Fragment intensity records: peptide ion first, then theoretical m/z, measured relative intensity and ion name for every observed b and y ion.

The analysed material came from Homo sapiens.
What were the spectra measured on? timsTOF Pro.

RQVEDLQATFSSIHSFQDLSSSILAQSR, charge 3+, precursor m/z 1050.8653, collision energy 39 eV
[390.210]=21 y3+
[461.247]=50 y4+
[628.305]=40 b5+
[638.320]=69 b11++
[806.908]=88 b14++
[838.424]=40 y15++
[850.424]=100 b15++
[861.479]=22 y8+
[869.448]=21 b7+
[894.966]=79 y16++
[923.958]=88 b16++
[987.987]=50 b17++
[1041.532]=41 b9+
[1045.500]=71 b18++
[1061.595]=45 y10+
[1102.043]=34 b19++
[1141.574]=34 y21++
[1205.604]=17 y22++
[1304.680]=47 y12+
[1345.675]=84 b24++

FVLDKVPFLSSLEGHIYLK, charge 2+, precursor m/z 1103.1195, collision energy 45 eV
[247.144]=24 b2+
[423.260]=82 y3+
[603.350]=100 b5+
[702.419]=22 b6+
[1059.624]=98 b9+
[1146.615]=82 y10+

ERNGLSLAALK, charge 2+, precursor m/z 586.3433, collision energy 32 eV
[260.197]=16 y2+
[286.151]=49 b2+
[331.234]=8 y3+
[400.194]=50 b3+
[402.271]=44 y4+
[457.215]=34 b4+
[515.355]=42 y5+
[570.299]=7 b5+
[602.387]=35 y6+
[657.331]=70 b6+
[770.416]=71 b7+
[772.493]=40 y8+
[841.453]=80 b8+
[886.536]=40 y9+
[912.490]=100 b9+
[1025.574]=26 b10+
[1042.637]=18 y10+

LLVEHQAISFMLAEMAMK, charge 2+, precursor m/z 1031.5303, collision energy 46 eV
[227.175]=100 b2+
[278.153]=21 y2+
[326.244]=12 b3+
[349.190]=29 y3+
[455.286]=7 b4+
[480.231]=38 y4+
[592.345]=62 b5+
[609.273]=31 y5+
[680.311]=50 y6+
[720.404]=29 b6+
[791.441]=60 b7+
[793.395]=14 y7+
[904.525]=62 b8+
[924.435]=13 y8+
[991.557]=6 b9+
[1071.504]=14 y9+
[1138.625]=33 b10+
[1158.536]=23 y10+
[1269.666]=6 b11+
[1271.620]=14 y11+
[1342.657]=6 y12+
[1382.750]=13 b12+
[1607.774]=6 y14+